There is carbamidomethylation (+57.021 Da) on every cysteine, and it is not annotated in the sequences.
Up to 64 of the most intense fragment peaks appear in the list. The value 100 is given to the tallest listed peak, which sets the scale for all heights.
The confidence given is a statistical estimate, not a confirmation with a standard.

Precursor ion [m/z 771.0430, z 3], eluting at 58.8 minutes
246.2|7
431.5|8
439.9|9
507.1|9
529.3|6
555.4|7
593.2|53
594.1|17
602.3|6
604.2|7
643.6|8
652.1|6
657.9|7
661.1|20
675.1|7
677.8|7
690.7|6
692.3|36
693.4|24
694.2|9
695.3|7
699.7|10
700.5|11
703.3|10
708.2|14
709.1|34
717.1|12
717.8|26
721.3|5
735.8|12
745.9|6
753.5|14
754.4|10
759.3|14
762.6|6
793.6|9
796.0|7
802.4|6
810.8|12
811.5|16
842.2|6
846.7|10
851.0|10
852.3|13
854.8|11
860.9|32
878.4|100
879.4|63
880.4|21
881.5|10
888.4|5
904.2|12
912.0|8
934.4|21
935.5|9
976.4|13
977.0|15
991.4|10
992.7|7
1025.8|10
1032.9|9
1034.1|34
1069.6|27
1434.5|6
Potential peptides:
#1 SCLENSSRPTSTIWVSM(ox)LAR (confidence 99%)
PTMs: oxidation on M17
Calculated mass: 2310.1097 Da
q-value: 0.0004
Protein match: DNA-directed RNA polymerase II subunit RPB2 (POLR2B, P30876)
Precursor neutral mass: 2310.107 Da
Peak assignments: [(246.2, "y2"), (439.9, "y7^2"), (593.2, "y5"), (594.1, "y5 M+1"), (604.2, "b5"), (661.1, "b12^2"), (692.3, "y6"), (717.8, "b13^2"), (810.8, "y14^2 or b14^2"), (851.0, "b15-H2O^2"), (854.8, "y15^2"), (878.4, "y7"), (879.4, "y7 M+1"), (934.4, "b8"), (935.5, "b8 M+1"), (976.4, "y17^2"), (977.0, "b17^2"), (991.4, "y8"), (1032.9, "y18^2")]

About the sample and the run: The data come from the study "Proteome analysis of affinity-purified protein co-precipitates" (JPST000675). Organism of origin: Homo sapiens. The digesting enzyme was trypsin. Fragments were measured at unit resolution, so match them within 0.5 m/z.